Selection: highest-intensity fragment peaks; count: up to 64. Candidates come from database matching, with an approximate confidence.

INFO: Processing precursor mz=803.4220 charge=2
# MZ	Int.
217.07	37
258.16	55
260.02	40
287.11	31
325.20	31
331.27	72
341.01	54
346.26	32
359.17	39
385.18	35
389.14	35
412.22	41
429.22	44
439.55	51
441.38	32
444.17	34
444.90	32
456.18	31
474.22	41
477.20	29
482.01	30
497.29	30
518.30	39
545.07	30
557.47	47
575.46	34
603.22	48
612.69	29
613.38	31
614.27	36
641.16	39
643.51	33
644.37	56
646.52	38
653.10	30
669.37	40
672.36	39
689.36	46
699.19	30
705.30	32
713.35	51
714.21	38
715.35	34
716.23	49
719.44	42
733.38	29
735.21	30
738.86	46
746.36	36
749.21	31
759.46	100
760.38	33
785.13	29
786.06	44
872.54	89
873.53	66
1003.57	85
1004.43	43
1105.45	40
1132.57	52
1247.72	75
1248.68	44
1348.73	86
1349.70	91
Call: SGITDEMLDSLIALK
Confidence: 0.99
Mods: none | Molecular formula: C69H120N16O25S | Monoisotopic mass: 1604.8331 Da | Precursor error: -2.3 ppm | Share of listed intensity explained: 40% | Bonds covered: 10 of 14 | Measured neutral mass: 1604.829 Da | Residues whose order the peaks leave open: S1-I3, A13-K15
Interpreted peaks:
y3 +ALK: 331.27
y4 +I: 444.17
y5 +L: 557.47
y6 +S: 644.37
y7 +D: 759.46
y8 +L: 872.54
y9 +M: 1003.57
y10 +E: 1132.57
y11 +D: 1247.72
y12 +T: 1348.73
b3 +SGI: 258.16
b4 +T: 359.17
b5 +D: 474.22
b6 +E: 603.22
b5-H2O: 456.18
y7 isotope: 760.38
y9 isotope: 1004.43
y11 isotope: 1248.68
y12 isotope: 1349.70

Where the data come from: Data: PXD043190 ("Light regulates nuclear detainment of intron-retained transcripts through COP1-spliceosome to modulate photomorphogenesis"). The sample analysed here came from Arabidopsis thaliana. The enzyme used for digestion was trypsin. MS instrument: Orbitrap Fusion | fragmentation: HCD. Fragments were measured at unit resolution, so match them within 0.5 m/z.